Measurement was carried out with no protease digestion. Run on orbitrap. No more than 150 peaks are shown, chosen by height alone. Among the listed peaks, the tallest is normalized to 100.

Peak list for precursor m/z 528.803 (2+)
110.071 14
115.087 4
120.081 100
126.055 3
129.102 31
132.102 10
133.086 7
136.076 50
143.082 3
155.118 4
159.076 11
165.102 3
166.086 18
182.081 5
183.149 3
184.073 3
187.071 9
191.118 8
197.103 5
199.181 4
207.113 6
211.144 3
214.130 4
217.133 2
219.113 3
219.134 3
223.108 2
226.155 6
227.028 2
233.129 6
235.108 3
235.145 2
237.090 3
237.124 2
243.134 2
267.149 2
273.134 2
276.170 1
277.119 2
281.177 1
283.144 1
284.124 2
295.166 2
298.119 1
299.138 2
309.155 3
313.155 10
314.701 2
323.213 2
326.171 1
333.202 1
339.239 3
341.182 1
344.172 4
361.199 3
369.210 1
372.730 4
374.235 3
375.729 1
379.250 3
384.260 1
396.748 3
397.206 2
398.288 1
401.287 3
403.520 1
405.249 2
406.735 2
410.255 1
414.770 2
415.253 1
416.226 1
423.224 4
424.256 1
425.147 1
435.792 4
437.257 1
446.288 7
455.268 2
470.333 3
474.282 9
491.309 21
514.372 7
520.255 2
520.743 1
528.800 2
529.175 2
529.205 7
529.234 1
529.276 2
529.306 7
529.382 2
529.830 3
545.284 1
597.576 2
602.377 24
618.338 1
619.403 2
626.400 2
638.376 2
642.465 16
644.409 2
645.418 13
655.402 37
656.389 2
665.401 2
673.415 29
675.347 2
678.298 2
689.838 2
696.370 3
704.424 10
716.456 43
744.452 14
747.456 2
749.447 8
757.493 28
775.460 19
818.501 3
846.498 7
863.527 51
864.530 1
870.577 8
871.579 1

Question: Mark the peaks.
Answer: imm. F at 120.08, a7+ at 716.46, b6-H2O+ at 655.40, b6+ at 673.42, b5+ at 602.38, y1+ at 166.09, b7+ at 744.45, a6+ at 645.42, y2+ at 313.16, b4+ at 474.28, a4+ at 446.29, b2-NH3+ at 197.10, b2+ at 214.13, b7++ at 372.73, b3-NH3+ at 344.17, b3+ at 361.20, p++ at 528.80, b6-NH3+ at 656.39, b8-H2O++ at 437.26, int(LKAA) at 384.26, a3+ at 333.20

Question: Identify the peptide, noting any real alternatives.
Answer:
1. GRFLKAAFF (confidence 99%)
Probably co-isolated: DALDKIRLI, 2+, precursor 528.82. Ions: y1+ at 132.10, b2+ at 187.07, y3+ at 401.29, y4+ at 514.37, y5+ at 642.47, y6+ at 757.49, y7+ at 870.58